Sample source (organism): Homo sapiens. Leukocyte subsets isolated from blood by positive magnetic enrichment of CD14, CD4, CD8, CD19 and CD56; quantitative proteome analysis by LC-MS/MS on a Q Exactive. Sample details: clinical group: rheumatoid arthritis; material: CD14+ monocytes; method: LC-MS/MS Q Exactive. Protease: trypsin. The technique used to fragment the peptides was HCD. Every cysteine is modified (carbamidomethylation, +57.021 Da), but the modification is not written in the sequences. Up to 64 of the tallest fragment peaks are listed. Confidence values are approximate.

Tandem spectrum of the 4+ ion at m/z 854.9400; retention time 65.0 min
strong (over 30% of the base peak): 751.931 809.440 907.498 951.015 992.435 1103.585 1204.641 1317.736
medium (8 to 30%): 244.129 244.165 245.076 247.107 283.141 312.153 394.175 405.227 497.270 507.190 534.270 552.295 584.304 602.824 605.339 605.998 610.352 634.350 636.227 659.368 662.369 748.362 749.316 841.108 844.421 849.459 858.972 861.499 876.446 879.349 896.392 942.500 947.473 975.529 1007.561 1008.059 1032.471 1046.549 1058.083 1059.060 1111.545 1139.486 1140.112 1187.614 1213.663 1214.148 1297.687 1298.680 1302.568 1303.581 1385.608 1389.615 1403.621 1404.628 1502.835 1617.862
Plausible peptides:
  DKPMYDEIFYTLSPVDGKITGANAKKEMVR: 0.99
Modified residues: none
Calculated monoisotopic mass: 3415.7156 Da
Precursor mass error: +4.5 ppm
Share of listed intensity explained: 77%
Protein match: EH domain-containing protein 3 (EHD3, Q9NZN3)
Protein positions: 444-473
Fragment annotation: 907.498 = y(17)^2, 951.015 = y(18)^2, 1204.641 = y(11), 1103.585 = y(10), 809.440 = y(15)^2, 751.931 = y(14)^2, 1317.736 = y(12), 992.435 = b(8), 605.339 = y(17)^3, 1139.486 = b(9), 1008.059 = y(19)^2 13C, 1058.083 = y(20)^2, 497.270 = internal PVDGK, 507.190 = internal PMYD, 662.369 = y(5), 749.316 = internal PMYDEI, 634.350 = y(18)^3, 858.972 = y(16)^2, 1385.608 = b(11)-H2O, 636.227 = internal PMYDE, 1007.561 = y(19)^2, 312.153 = internal PVD, 879.349 = b(7), 659.368 = y(12)^2, 1404.628 = b(11) 13C, 975.529 = y(8), 534.270 = y(4), 1303.581 = b(10) 13C, 1403.621 = b(11), 602.824 = y(11)^2, 1187.614 = y(11)-NH3, 405.227 = y(3), 244.129 = b(2), 1502.835 = y(14), 610.352 = internal PVDGKI, 552.295 = y(10)^2, 1302.568 = b(10), 942.500 = y(18)-NH3^2, 1617.862 = y(15), 245.076 = internal DE, 861.499 = y(7)